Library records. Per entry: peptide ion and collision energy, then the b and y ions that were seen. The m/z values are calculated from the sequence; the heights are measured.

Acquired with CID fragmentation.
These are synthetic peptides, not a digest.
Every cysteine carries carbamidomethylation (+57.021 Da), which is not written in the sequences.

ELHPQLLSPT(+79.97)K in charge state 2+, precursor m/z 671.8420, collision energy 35
243.134(9) b2, 303.156(2) b5^2+, 313.151(6) y5^2+, 328.127(7) y2,
359.698(7) b6^2+, 369.694(9) y6^2+, 380.193(43) b3, 416.240(11) b7^2+,
425.180(12) y3, 459.756(5) b8^2+, 477.246(3) b4, 482.249(10) y8^2+,
508.282(14) b9^2+, 512.212(18) y4, 550.779(62) y9^2+, 598.789(22) b10^2+,
605.304(47) b5, 607.321(93) y10^2+, 625.296(14) y5, 718.388(7) b6,
738.380(7) y6, 831.472(19) b7, 866.438(17) y7, 918.504(23) b8,
963.491(100) y8, 1015.557(5) b9, 1100.550(9) y9, 1196.571(3) b10,
1213.634(3) y10

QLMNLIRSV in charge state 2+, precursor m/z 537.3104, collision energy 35
205.118(12) y2, 242.150(8) b2, 361.219(76) y3, 373.190(8) b3,
416.739(8) y7^2+, 435.255(28) b7^2+, 473.281(8) y8^2+, 474.303(72) y4,
478.771(100) b8^2+, 487.233(16) b4, 587.388(20) y5, 600.317(8) b5,
701.430(20) y6, 713.401(8) b6, 832.471(24) y7, 869.503(12) b7,
956.535(4) b8

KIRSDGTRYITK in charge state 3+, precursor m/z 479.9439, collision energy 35
147.113(5) y1, 248.160(4) y2, 300.677(2) b5^2+, 398.287(4) b3,
419.743(100) y7^2+, 457.762(5) b8^2+, 524.308(2) y4, 539.294(4) b9^2+,
595.836(15) b10^2+, 598.823(3) y10^2+, 600.346(39) b5, 646.359(27) b11^2+,
655.365(30) y11^2+

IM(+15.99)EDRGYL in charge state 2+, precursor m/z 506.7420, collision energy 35
261.127(18) b2, 295.165(3) y2, 312.161(11) y5^2+, 352.187(2) y3,
359.663(3) b6^2+, 376.682(1) y6^2+, 390.169(9) b3, 441.195(60) b7^2+,
450.200(31) y7^2+, 623.315(13) y5, 661.297(5) b5, 718.319(7) b6,
752.357(100) y6, 881.382(27) b7, 899.393(20) y7

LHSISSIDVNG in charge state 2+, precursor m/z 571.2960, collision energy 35
190.082(20) y2, 251.150(5) b2, 289.151(7) y3, 338.182(3) b3,
369.711(9) b7^2+, 404.178(21) y4, 427.224(11) b8^2+, 451.266(8) b4,
476.759(36) b9^2+, 514.754(15) y10^2+, 517.262(8) y5, 533.780(71) b10^2+,
538.298(17) b5, 604.294(9) y6, 625.330(8) b6, 691.326(8) y7,
738.414(49) b7, 804.410(2) y8, 853.441(53) b8, 891.442(4) y9,
952.510(100) b9

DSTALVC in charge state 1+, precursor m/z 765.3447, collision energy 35
278.117(4) y2, 375.151(3) b4, 391.201(5) y3, 462.238(2) y4,
488.235(29) b5, 563.286(2) y5, 587.304(100) b6

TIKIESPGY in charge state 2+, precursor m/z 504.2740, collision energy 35
182.081(10) y1, 215.139(26) b2, 239.103(3) y2, 293.184(1) b5^2+,
336.155(52) y3, 336.700(8) b6^2+, 343.234(5) b3, 385.226(4) b7^2+,
413.737(17) b8^2+, 423.187(76) y4, 453.750(4) y8^2+, 456.318(8) b4,
552.230(4) y5, 585.361(70) b5, 665.314(12) y6, 672.393(45) b6,
793.409(100) y7, 826.467(19) b8

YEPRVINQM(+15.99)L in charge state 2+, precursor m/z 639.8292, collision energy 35
279.137(10) y2, 293.113(17) b2, 379.713(1) b6^2+, 390.166(7) b3,
407.196(5) y3, 436.735(2) b7^2+, 493.776(100) y8^2+, 500.764(5) b8^2+,
521.239(31) y4, 546.267(9) b4, 574.282(59) b9^2+, 645.336(1) b5,
733.391(5) y6, 758.420(42) b6, 872.462(12) b7, 986.545(52) y8,
1000.521(14) b8

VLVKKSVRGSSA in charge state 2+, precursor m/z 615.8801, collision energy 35
213.160(17) b2, 312.228(7) b3, 396.222(5) y8^2+, 440.323(3) b4,
455.813(13) b8^2+, 460.270(39) y9^2+, 477.242(7) y5, 484.324(2) b9^2+,
509.804(72) y10^2+, 527.840(7) b10^2+, 566.346(17) y11^2+, 568.418(23) b5,
571.356(19) b11^2+, 576.310(15) y6, 655.450(3) b6, 663.342(82) y7,
754.519(2) b7, 791.437(100) y8, 919.532(43) y9, 1018.600(16) y10

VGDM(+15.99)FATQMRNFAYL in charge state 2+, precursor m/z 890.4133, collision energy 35
295.165(6) y2, 366.202(2) y3, 419.159(2) b4, 513.271(1) y4,
521.761(2) y8^2+, 566.228(4) b5, 577.260(2) b10^2+, 607.803(3) y10^2+,
627.314(3) y5, 634.282(4) b11^2+, 637.265(6) b6, 681.337(2) y11^2+,
707.816(19) b12^2+, 738.313(4) b7, 743.334(72) b13^2+, 754.855(4) y12^2+,
783.415(20) y6, 812.368(3) y13^2+, 824.866(100) b14^2+, 840.879(2) y14^2+,
866.371(7) b8, 914.455(18) y7, 997.412(7) b9, 1042.514(10) y8,
1143.562(20) y9, 1153.513(10) b10, 1214.599(12) y10, 1267.556(6) b11,
1361.667(5) y11, 1414.624(10) b12, 1485.661(16) b13

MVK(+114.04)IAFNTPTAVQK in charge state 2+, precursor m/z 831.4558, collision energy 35
275.171(6) y2, 372.716(2) y7^2+, 374.240(9) y3, 445.277(6) y4,
473.254(39) b3, 546.325(4) y5, 586.338(38) b4, 643.377(47) y6,
644.840(12) b11^2+, 657.375(22) b5, 694.374(2) b12^2+, 716.401(73) y12^2+,
744.425(36) y7, 758.403(7) b13^2+, 765.936(13) y13^2+, 804.444(24) b6,
858.468(35) y8, 918.487(9) b7, 1005.536(56) y9, 1019.534(21) b8,
1076.573(100) y10, 1189.658(73) y11, 1217.635(4) b10, 1288.672(9) b11,
1387.740(23) b12, 1431.795(2) y12, 1515.799(7) b13

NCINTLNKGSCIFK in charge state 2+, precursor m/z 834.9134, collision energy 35
275.081(30) b2, 294.181(24) y2, 388.165(35) b3, 407.265(14) y3,
420.226(3) y7^2+, 477.247(5) y8^2+, 479.742(8) b8^2+, 502.208(24) b4,
508.253(5) b9^2+, 533.789(19) y9^2+, 551.769(14) b10^2+, 567.296(27) y4,
584.313(16) y10^2+, 603.255(16) b5, 631.784(19) b11^2+, 641.335(22) y11^2+,
654.328(22) y5, 688.326(38) b12^2+, 697.877(81) y12^2+, 711.349(100) y6,
716.340(22) b6, 761.861(30) b13^2+, 777.892(86) y13^2+, 839.444(16) y7,
953.487(89) y8, 958.477(16) b8, 1015.499(22) b9, 1066.571(54) y9,
1102.531(27) b10, 1167.619(59) y10, 1262.562(14) b11, 1281.662(100) y11,
1375.646(35) b12, 1394.746(30) y12, 1522.714(35) b13

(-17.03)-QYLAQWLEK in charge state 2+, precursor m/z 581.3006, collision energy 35
275.103(3) b2, 276.155(16) y2, 288.163(10) y4^2+, 352.192(2) y5^2+,
388.187(100) b3, 389.239(32) y3, 444.253(58) y7^2+, 459.224(76) b4,
525.785(15) y8^2+, 575.319(63) y4, 587.282(12) b5, 703.377(86) y5,
773.362(29) b6, 774.414(74) y6, 886.446(21) b7, 887.499(18) y7,
1015.488(41) b8

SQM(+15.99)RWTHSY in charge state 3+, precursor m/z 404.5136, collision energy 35
182.081(12) y1, 216.098(20) b2, 260.121(6) b4^2+, 269.113(17) y2,
353.160(5) b5^2+, 425.204(11) y6^2+, 472.214(16) b7^2+, 498.721(100) y7^2+,
507.220(11) y4, 515.730(22) b8^2+, 562.751(14) y8^2+, 693.299(3) y5